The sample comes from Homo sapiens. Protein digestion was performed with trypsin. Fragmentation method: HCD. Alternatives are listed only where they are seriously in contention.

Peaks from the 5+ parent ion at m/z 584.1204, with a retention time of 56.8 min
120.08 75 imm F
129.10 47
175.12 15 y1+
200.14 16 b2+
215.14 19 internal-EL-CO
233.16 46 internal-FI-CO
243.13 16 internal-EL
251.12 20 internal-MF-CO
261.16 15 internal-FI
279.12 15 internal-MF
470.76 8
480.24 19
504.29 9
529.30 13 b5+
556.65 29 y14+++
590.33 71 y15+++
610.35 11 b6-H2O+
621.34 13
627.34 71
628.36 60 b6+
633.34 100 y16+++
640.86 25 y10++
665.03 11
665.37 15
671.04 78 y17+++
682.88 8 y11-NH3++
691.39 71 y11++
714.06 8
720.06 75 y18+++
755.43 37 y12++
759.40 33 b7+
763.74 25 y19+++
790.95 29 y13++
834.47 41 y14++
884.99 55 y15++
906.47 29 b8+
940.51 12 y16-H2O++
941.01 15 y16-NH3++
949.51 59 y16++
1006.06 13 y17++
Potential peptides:
  AKELSVMFIETSAKTGYNVKQLFRR, probability 99%
Molecular formula: C131H214N36O37S | Monoisotopic mass: 2915.5691 Da | Precursor mass error: -1.2 ppm | Intensity explained: 85% | Protein match: Ras-related protein Rab-6B (RAB6B, Q9NRW1) | Position in protein: 145-169 | Protein's organism: Homo sapiens | Observed mass: 2915.566 Da | Stretches of unproven order: A1-K2, E3-S5, G16-R24